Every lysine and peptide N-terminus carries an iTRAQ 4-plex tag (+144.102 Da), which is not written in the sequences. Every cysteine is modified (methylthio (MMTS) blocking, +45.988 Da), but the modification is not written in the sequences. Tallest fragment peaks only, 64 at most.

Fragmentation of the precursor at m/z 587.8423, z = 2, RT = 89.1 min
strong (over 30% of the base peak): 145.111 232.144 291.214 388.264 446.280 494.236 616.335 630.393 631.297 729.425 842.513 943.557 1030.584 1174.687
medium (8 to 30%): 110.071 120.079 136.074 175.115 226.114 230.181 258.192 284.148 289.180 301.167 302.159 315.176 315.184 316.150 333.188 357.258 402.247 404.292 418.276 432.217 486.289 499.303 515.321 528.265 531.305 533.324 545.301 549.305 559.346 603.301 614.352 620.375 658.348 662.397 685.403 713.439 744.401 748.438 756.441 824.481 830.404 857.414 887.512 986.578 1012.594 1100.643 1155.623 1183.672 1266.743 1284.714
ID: STLLAIAEGR
Match confidence: 0.99
Calculated mass: 1173.6839 Da
Matched intensity: 30%
Bonds covered: 8 of 9
Protein: 2-octaprenyl-6-methoxyphenyl hydroxylase (DN052_08490, A0A2W1KFZ2)
Protein's organism: Acidithiobacillus ferrooxidans
Neutral mass: 1173.670 Da
Ions assigned: 175.115 -> y1; 232.144 -> b1; 315.176 -> b2-18; 333.188 -> b2; 418.276 -> a3; 432.217 -> y4; 446.280 -> b3; 545.301 -> y5; 559.346 -> b4; 616.335 -> y6; 630.393 -> b5; 729.425 -> y7; 842.513 -> y8; 943.557 -> b8; 1174.687 -> precursor

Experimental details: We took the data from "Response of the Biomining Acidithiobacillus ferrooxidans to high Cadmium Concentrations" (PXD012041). The sample was prepared from Acidithiobacillus ferrooxidans ATCC 53993. Conditions of this sample: strain: ATCC 53993; material: cells; itraq mix: control (114), adapted to 100 mM CdSO4 (115), 60 min shock in 75 mM CdSO4 (116). Peptides were generated by digestion with trypsin. The instrument in this experiment was TripleTOF 5600.